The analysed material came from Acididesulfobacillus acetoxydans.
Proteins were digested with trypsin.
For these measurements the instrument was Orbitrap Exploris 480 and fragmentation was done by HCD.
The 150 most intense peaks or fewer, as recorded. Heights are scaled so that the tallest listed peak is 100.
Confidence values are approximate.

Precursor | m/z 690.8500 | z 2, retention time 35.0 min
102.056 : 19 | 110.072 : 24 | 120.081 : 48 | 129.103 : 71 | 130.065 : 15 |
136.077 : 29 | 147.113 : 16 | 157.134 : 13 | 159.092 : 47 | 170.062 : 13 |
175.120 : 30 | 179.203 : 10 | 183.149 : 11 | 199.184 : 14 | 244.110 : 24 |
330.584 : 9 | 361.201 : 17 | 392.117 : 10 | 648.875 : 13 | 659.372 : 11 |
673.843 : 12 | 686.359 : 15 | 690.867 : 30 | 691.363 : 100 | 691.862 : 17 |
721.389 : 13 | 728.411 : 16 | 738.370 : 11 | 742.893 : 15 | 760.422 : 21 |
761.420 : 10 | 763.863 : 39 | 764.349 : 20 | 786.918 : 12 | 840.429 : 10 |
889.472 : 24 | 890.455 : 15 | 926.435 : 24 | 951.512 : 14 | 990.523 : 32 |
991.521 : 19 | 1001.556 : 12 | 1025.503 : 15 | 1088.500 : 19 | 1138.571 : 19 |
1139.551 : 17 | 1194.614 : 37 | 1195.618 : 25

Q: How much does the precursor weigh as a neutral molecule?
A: 1379.685 Da, found by subtracting 1.00728 from the m/z and multiplying the difference by 2.

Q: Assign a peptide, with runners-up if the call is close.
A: {"WGFTETEELLR": 0.99}

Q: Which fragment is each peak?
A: E immonium at 102.06, F immonium at 120.08, W immonium at 159.09, y1 at 175.12, b2 at 244.11, y5 at 659.37, y6 at 760.42, y6 M+1 at 761.42, y7 at 889.47, y8 at 990.52, y8 M+1 at 991.52, y10 at 1194.61, y10 M+1 at 1195.62

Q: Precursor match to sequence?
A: theoretical_mz=690.8433; error=+9.6 ppm.